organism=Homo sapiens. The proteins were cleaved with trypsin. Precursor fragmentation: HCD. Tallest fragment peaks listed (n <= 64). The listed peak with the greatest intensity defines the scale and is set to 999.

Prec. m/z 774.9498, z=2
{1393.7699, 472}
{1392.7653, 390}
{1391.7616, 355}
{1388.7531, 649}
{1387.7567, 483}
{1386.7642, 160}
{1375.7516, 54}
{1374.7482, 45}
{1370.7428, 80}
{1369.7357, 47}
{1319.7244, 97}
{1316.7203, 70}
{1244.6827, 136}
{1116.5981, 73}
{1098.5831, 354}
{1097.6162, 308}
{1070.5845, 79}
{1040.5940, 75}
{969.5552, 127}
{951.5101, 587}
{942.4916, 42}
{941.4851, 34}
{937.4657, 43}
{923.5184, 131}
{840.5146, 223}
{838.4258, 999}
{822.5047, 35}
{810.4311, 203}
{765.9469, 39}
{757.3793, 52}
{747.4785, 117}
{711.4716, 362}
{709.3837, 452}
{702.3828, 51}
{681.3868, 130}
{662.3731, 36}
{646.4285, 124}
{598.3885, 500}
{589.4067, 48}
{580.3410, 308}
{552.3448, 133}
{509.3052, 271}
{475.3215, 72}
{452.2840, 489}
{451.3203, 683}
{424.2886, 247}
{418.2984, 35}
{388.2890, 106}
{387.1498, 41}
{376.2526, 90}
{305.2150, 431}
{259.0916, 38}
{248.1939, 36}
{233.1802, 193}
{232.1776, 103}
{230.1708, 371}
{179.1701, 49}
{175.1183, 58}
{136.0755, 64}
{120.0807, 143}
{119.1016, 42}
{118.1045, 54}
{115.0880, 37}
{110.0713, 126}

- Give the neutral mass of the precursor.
  Taking the proton mass 1.00728 off the m/z and then multiplying by 2 gives 1547.885 Da.

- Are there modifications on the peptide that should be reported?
  Yes, record a TMTpro tag on the N-terminus and a TMTpro tag on K8.

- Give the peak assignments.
  451.3203	y1
598.3885	y2
711.4716	y3
840.5146	y4
969.5552	y5
1040.5940	y6
1097.6162	y7
452.2840	b1
509.3052	b2
580.3410	b3
709.3837	b4
838.4258	b5
951.5101	b6
1098.5831	b7
822.5047	y4-H2O
424.2886	a1
552.3448	a3
681.3868	a4
810.4311	a5
923.5184	a6
1070.5845	a7
765.9469	precursor-H2O++
259.0916	int EE
387.1498	int GAEE
120.0807	immonium F
305.2150	tag ion

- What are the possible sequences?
  [TMTpro]-FGAEELFK[TMTpro]
ID confidence: high, 99%